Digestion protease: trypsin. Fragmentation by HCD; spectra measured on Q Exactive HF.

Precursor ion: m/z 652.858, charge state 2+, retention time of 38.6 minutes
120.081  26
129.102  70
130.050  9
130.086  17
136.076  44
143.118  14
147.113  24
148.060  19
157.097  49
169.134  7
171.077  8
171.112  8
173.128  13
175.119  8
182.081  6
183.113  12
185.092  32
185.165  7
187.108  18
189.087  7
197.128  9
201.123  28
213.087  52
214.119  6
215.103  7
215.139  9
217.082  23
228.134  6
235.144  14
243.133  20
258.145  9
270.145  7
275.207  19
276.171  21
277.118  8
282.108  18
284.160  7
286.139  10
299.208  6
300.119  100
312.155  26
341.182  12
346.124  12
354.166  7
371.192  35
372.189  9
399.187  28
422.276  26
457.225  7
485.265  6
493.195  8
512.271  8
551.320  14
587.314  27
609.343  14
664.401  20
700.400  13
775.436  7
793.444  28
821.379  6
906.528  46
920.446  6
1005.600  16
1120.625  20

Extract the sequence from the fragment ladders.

The precursor ion at m/z 652.858 carries charge 2+, so its neutral mass is 1303.701 Da.

y series, read from the C-terminus, starting from water plus a proton (19.018):
y1 147.113: +128.095 = K
y2 275.207: +128.094 = K
y3 422.276: +147.069 = F
y4 551.320: +129.044 = E
y5 664.401: +113.081 = L/I
y6 793.444: +129.043 = E
y7 906.528: +113.084 = L/I
y8 1005.600: +99.072 = V
y9 1120.625: +115.025 = D
Step from the last y ion to MH+: 184.08 = a gap that may be P + S (this step gives no order)

b ladder as read from the N-terminus, with a proton (1.007) as the base:
b2 185.092: +184.085 = a gap that may be P + S (this step gives no order)
b3 300.119: +115.027 = D
b4 399.187: +99.068 = V
b5 512.271: +113.084 = L/I

Combined: [184.085 Da]DVLELEFKK. These steps give only the mass of each gap. Leu and Ile weigh the same, so both are written L.

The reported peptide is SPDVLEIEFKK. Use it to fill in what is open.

184.085: SP, 184.085 by calculation
Its calculated mass is 1303.702 Da, and the precursor gives 1303.701.

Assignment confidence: near certain, 99%
Marked peaks:
| m/z | ion |
|---|---|
| 120.081 | imm F |
| 129.102 | y1-H2O |
| 130.086 | y1-NH3 |
| 147.113 | y1 |
| 157.097 | a2 |
| 185.092 | b2 |
| 187.108 | internal DV-CO |
| 213.087 | internal PD |
| 215.103 | internal DV |
| 215.139 | internal LE-CO |
| 243.133 | internal LE |
| 275.207 | y2 |
| 276.171 | internal FK |
| 277.118 | internal EF |
| 282.108 | b3-H2O |
| 300.119 | b3 |
| 312.155 | internal PDV |
| 371.192 | a4 |
| 399.187 | b4 |
| 422.276 | y3 |
| 512.271 | b5 |
| 551.320 | y4 |
| 609.343 | y10 2+ |
| 664.401 | y5 |
| 775.436 | y6-H2O |
| 793.444 | y6 |
| 906.528 | y7 |
| 1005.600 | y8 |
| 1120.625 | y9 |